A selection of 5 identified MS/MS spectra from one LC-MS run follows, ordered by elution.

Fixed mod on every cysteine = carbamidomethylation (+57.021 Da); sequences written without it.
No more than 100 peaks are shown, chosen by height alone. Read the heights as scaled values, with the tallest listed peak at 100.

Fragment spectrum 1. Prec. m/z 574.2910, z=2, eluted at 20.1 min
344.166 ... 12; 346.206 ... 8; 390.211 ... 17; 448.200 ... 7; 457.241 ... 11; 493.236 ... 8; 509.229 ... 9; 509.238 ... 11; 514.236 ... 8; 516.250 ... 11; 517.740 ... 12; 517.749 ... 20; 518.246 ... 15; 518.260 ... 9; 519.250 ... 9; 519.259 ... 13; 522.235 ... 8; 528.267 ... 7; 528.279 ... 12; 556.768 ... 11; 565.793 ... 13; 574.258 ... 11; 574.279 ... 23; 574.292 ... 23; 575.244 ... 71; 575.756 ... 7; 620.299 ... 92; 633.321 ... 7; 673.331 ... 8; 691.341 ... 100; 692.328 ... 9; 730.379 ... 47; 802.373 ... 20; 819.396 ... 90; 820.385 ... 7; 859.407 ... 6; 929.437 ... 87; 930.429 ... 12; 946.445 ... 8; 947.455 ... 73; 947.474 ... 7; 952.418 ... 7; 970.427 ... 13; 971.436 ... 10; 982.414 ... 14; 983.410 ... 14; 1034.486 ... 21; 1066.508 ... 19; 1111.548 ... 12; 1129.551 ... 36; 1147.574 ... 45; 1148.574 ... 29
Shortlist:
#1 LSQQATEQSR [0.99]
Ion assignments: y3 (390.21), y4 (519.26), y5 (620.30), y6 (691.34), y7 (819.40), y8 (947.46), y9 (1034.49), y9++ (517.75), b4 (457.24), b5 (528.28), y6-H2O (673.33), y7-NH3 (802.37), y8-H2O (929.44), y9-NH3++ (509.24), parent++ (574.29), parent (1147.57), y9++ isotope (518.25), parent isotope (1148.57)
Looks chimeric with: TTSEPATDGAAK/2 at m/z 574.78, with y4 (346.21), y7 (633.32), y8 (730.38), y10 (946.45)

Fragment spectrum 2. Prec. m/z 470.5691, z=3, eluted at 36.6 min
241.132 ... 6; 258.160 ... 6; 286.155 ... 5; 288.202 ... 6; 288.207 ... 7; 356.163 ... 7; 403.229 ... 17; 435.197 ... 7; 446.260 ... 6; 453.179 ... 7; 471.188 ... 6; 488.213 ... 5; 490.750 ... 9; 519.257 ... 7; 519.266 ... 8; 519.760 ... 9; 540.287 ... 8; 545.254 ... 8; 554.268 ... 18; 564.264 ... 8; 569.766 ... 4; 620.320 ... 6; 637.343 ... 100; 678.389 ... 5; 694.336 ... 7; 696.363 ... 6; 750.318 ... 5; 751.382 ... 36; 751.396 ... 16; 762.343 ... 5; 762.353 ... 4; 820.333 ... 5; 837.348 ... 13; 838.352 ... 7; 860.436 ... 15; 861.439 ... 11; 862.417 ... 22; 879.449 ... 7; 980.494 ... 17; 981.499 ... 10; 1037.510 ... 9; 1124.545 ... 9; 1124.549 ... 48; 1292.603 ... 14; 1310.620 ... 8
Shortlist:
#1 VWSGTQNPHDLR [0.99]
Ion assignments: y2 (288.20), y3 (403.23), y4 (540.29), y5 (637.34), y6 (751.38), y7 (879.45), y8 (980.49), y8++ (490.75), y9 (1037.51), y9++ (519.26), y10 (1124.55), y11 (1310.62), b2 (286.16), y5-NH3 (620.32), y7-NH3 (862.42), y10-NH3++ (554.27), y11-H2O (1292.60), a2 (258.16), y9++ isotope (519.76), y8 isotope (981.50)

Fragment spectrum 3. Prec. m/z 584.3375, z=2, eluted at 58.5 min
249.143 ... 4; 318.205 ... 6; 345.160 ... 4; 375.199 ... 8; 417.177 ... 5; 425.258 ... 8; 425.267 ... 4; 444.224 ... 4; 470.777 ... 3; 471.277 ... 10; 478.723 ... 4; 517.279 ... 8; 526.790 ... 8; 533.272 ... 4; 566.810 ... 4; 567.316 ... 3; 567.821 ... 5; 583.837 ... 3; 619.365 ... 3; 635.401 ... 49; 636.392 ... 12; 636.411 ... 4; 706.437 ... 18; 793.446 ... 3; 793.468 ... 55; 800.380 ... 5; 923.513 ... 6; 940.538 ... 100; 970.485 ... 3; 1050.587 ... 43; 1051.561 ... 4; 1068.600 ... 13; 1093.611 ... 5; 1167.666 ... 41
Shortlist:
#1 VQFSAPIHLR [0.99]
Ion assignments: y3 (425.26), y5 (635.40), y5++ (318.21), y6 (706.44), y7 (793.47), y8 (940.54), y8++ (470.78), y9 (1068.60), b3 (375.20), b5 (533.27), y8-NH3 (923.51), y9-H2O (1050.59), y9-NH3 (1051.56), b4-H2O (444.22), parent (1167.67)

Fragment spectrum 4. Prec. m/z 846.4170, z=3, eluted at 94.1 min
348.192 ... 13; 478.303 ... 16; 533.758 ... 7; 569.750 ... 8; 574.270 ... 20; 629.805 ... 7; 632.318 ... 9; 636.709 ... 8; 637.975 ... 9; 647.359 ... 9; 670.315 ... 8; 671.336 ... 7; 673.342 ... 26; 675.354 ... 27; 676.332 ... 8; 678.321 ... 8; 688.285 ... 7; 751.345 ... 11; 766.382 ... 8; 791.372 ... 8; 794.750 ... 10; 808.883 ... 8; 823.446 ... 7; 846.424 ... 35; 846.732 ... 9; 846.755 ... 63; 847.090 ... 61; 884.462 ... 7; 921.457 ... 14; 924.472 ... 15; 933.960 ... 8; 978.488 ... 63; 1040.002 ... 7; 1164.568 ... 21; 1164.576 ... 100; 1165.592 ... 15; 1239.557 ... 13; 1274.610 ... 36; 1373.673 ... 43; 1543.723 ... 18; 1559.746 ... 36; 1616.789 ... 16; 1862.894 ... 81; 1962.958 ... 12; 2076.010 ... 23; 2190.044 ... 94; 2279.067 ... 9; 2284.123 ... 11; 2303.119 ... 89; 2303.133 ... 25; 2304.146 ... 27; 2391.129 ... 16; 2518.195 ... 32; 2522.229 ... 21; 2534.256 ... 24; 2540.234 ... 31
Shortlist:
#1 SFINNVPHMSFVWGDDNVAFLK [0.90]
Ion assignments: y4 (478.30), y8 (921.46), y9 (978.49), y10 (1164.57), y11++ (632.32), y16 (1862.89), y18 (2076.01), y19 (2190.04), y20 (2303.13), b3 (348.19), b6 (675.35), b11 (1274.61), b12 (1373.67), b13 (1559.75), b14 (1616.79), b14++ (808.88), b21 (2391.13), y10-NH3++ (574.27), y20 isotope (2304.15)

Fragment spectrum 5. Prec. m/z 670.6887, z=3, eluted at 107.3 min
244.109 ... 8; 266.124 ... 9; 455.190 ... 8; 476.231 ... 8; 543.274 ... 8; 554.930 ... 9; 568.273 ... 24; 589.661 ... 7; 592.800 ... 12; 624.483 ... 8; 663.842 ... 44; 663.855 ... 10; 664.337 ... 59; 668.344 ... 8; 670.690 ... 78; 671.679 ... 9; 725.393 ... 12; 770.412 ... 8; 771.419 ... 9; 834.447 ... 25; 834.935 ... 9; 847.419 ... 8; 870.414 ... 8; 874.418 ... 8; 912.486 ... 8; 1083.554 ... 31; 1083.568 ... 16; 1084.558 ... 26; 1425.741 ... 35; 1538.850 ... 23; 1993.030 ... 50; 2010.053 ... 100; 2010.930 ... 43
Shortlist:
#1 WGVELVAATPFNHQVDVK [0.99]
Ion assignments: y6 (725.39), y9 (1083.55), y10++ (592.80), y12++ (663.84), y13 (1425.74), y14 (1538.85), y15++ (834.45), y17++ (912.49), b2 (244.11), b16-NH3++ (874.42), parent+++ (670.69), parent (2010.05), y9 isotope (1084.56)

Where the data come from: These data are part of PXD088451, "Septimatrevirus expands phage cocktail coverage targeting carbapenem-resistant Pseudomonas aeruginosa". Septimatrevirus and Pbunavirus phages were isolated and characterized for host range against carbapenem-resistant Pseudomonas aeruginosa, cytotoxicity and cocktail stability. Proteomics was used to characterize a purified phage preparation (virion proteins); a single run is deposited. Protein digestion was performed with trypsin. These spectra were measured on timsTOF HT.